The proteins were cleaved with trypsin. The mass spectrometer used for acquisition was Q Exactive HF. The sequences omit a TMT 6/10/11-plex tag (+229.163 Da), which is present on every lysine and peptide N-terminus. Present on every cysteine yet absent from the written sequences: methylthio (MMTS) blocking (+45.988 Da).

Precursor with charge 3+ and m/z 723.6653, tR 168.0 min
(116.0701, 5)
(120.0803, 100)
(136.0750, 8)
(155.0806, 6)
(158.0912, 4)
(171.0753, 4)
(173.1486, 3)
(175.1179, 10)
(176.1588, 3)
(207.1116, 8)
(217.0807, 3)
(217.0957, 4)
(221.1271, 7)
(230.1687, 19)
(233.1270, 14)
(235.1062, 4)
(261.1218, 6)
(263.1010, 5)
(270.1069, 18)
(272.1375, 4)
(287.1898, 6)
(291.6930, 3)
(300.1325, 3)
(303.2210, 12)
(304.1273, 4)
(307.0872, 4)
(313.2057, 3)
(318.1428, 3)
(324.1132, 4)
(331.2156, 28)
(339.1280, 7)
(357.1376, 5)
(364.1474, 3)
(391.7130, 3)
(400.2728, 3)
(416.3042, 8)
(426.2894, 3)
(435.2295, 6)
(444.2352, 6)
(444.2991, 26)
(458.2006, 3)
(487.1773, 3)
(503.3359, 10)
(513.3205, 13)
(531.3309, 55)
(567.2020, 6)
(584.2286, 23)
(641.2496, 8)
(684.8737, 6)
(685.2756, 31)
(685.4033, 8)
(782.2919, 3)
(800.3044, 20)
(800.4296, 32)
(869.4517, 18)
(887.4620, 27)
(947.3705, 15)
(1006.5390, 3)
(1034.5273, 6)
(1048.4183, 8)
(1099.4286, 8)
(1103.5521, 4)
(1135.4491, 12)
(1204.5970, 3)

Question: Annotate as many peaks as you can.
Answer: y(1) +R at 175.12 | y(2) +C at 324.11 | y(3) +Y at 487.18 | y(4) +P at 584.23 | y(5) +T at 685.28 | y(6) +D at 800.30 | y(7) +F at 947.37 | y(8) +T at 1048.42 | y(9) +S at 1135.45 | b(1) +T at 331.22 | b(2) +L at 444.30 | b(3) +S at 531.33 | b(5) +PG at 685.40 | b(6) +D at 800.43 | b(7) +S at 887.46 | b(8) +F at 1034.53 | y(1)-NH3 at 158.09 | y(2)-NH3 at 307.09 | y(4)-NH3 at 567.20 | y(6)-H2O at 782.29 | b(2)-H2O at 426.29 | b(3)-H2O at 513.32 | b(7)-H2O at 869.45 | b(9)-H2O at 1103.55 | b(10)-H2O at 1204.60 | a(1) at 303.22 | a(2) at 416.30 | a(3) at 503.34 | a(8) at 1006.54 | PG internal at 155.08 | SF-CO internal at 207.11 | DT internal at 217.08 | SF-H2O internal at 217.10 | PY-CO internal at 233.13 | SF internal at 235.11 | PY internal at 261.12 | FD internal at 263.10 | PGD internal at 270.11 | SPGD internal at 357.14 | TFD internal at 364.15 | imm F at 120.08 | imm Y at 136.08 | whole tag at 230.17

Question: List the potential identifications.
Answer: TLSPGDSFSTFDTPYCR
Confidence in the match: 0.99
Other contenders: n/a